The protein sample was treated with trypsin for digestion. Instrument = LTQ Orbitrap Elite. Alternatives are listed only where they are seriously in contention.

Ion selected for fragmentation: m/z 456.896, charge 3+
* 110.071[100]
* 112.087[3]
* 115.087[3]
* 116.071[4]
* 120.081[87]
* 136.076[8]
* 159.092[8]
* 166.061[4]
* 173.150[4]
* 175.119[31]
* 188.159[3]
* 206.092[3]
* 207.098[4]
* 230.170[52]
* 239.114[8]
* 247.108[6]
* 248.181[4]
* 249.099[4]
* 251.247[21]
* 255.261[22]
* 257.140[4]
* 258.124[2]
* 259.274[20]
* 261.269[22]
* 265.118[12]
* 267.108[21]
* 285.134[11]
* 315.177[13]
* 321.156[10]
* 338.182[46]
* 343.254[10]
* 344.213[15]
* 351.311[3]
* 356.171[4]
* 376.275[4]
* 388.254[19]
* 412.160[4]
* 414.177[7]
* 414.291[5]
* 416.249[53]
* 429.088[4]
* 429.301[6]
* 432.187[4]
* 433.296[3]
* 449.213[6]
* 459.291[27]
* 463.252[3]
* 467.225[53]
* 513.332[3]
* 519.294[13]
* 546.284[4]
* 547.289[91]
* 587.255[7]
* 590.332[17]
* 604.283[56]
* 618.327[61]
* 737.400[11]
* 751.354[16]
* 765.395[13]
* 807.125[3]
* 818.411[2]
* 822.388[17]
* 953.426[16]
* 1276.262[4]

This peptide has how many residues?
A total of 8 residues.

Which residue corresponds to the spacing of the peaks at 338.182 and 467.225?
The residue mass of glutamate (E) is 129.043, which matches the gap of 129.043.

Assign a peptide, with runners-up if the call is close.
(tmt)-WMAFHEYR
Conf.: 99%
Competing matches: none

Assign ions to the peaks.
110.071 [immonium H] | 112.087 [immonium R-NH3] | 120.081 [immonium F] | 136.076 [immonium Y] | 159.092 [immonium W] | 175.119 [y1] | 230.170 [whole tag] | 239.114 [int. HE-CO] | 249.099 [int. HE-H2O] | 257.140 [int. FH-CO] | 267.108 [int. HE] | 285.134 [int. FH] | 321.156 [y2-NH3] | 338.182 [y2] | 356.171 [int. AFH] | 388.254 [a1] | 414.177 [int. FHE] | 416.249 [b1] | 449.213 [y3-H2O] | 467.225 [y3] | 519.294 [a2] | 547.289 [b2] | 587.255 [y4-NH3] | 590.332 [a3] | 604.283 [y4] | 618.327 [b3] | 737.400 [a4] | 751.354 [y5] | 765.395 [b4] | 822.388 [y6] | 953.426 [y7]

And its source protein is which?
Uncharacterized protein (MGAL_10B034925, A0A8B6FB62), residues 51 to 58.

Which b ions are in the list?
b1, b2, b3 and b4.

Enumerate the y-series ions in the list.
y1, y2, y3, y4, y5, y6 and y7.